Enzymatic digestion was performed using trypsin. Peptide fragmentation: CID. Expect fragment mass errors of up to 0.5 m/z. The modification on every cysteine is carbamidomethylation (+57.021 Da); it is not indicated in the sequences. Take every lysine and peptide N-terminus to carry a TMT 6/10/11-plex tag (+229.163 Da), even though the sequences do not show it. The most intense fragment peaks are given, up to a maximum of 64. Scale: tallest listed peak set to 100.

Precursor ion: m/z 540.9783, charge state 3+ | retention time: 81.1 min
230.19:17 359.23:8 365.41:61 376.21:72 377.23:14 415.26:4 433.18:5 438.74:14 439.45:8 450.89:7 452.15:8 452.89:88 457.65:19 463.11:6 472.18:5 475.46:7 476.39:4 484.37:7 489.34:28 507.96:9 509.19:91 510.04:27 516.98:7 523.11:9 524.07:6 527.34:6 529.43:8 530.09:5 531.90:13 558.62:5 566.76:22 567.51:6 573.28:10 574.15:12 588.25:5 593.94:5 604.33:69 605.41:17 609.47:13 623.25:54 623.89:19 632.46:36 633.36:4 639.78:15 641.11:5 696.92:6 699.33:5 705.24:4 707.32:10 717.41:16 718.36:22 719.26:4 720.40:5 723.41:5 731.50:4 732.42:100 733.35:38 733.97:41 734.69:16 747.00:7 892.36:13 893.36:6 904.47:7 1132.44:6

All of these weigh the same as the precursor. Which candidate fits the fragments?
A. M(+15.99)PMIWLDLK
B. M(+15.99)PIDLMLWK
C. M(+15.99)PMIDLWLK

A, which is M(+15.99)PMIWLDLK. Matches among the b and y ions: 12 for A, 4 for B and 10 for C.

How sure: 85%
Other contenders: MPM(+15.99)IWLDLK (10%)
Peak annotations under the best match:
m/z 376.21: y1
m/z 452.89: b5^2
m/z 489.34: y2
m/z 509.19: b6^2 or y6^2
m/z 566.76: b7^2
m/z 574.15: y7^2
m/z 604.33: y3
m/z 605.41: y3 M+1
m/z 623.25: b8^2 or y8^2
m/z 717.41: y4
m/z 718.36: b4
m/z 719.26: b4 M+1
m/z 904.47: b5
m/z 1132.44: b7